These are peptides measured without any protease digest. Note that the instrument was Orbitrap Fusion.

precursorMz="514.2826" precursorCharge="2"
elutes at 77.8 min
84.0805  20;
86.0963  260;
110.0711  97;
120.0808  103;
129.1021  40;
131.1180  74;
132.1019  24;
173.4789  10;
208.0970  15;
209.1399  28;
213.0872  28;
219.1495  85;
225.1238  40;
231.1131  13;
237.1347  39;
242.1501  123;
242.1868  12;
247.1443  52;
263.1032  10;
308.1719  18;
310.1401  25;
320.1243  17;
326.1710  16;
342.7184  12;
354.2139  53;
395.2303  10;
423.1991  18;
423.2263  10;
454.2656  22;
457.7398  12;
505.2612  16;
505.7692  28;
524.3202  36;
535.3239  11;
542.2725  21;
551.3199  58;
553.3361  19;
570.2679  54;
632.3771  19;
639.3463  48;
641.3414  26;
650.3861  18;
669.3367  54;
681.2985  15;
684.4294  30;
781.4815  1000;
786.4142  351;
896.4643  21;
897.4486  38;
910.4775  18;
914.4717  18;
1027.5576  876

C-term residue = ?
Valine, i.e. V.

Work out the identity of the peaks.
1027.5576 = parent | 786.4142 = y7 | 86.0963 = imm L/I | 242.1501 = b2 | 120.0808 = imm F | 110.0711 = imm H | 354.2139 = y3 | 639.3463 = y6 | 225.1238 = b2-NH3 | 897.4486 = y8-NH3 | 524.3202 = y5 | 505.7692 = parent-NH3(2+) | 896.4643 = y8-H2O | 910.4775 = b8 | 308.1719 = internal GIH | 914.4717 = y8 | 423.1991 = internal DGIH | 320.1243 = internal FDG | 457.7398 = y8(2+)

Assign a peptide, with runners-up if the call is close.
LQFDGIHVV (99%)

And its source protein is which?
F-box/WD repeat-containing protein 7 (FBXW7, Q969H0), residues 547 to 555.

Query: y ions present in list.
y3, y5, y6, y7 and y8.